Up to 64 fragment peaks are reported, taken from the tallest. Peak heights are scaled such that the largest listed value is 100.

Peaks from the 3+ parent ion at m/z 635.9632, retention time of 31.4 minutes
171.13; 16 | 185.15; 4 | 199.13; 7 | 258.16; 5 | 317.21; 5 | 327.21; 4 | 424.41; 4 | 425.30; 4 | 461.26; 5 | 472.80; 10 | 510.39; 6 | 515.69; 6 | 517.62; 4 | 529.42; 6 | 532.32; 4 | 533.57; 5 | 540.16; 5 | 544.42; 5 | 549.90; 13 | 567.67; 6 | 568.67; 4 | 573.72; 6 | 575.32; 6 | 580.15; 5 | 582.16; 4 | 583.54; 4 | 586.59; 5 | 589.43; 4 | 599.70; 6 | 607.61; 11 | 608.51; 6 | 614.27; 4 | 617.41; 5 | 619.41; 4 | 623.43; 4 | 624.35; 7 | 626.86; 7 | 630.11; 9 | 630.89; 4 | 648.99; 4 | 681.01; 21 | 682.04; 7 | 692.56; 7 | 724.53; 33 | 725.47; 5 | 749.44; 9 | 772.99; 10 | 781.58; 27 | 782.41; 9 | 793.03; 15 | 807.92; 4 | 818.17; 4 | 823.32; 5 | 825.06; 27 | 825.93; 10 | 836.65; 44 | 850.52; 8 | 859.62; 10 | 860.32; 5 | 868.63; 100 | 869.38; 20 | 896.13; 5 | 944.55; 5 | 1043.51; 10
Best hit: GLSSNSFDGRGNYSM[Oxidation]GIK (confidence 99%)
Matched intensity: 43%; Bonds covered: 7 of 17; Protein: Large ribosomal subunit protein uL5 (rplE, B8I7Z1); Protein positions: 116-133; Organism: Ruminiclostridium cellulolyticum; Neutral mass: 1904.868 Da; Order not fixed by the main ion series: G1-L2, G9-K18
Peak annotations: 171.13 -> b2+, 258.16 -> b3+, 327.21 -> b4-H2O+, 549.90 -> y10++, 607.61 -> y11++, 630.11 -> precursor-H2O+++, 681.01 -> y12++, 724.53 -> y13++, 781.58 -> y14++, 825.06 -> y15++, 859.62 -> y16-H2O++, 868.63 -> y16++

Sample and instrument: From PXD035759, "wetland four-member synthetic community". Experimental condition: organism: Ruminiclostridium cellulolyticum + Desulfovibrio vulgaris + Methanospirillum hungatei + Methanosaeta concilii; strain: H10 + Hildenborough + JF-1 + GP6; material: cells (quad-culture cell pellet); medium: modified VM medium with 10 g/L cellulose. The proteins underwent trypsin digestion. Fragmentation: HCD; instrument: LTQ Orbitrap Elite. MS2 resolution: low (0.5 m/z tolerance).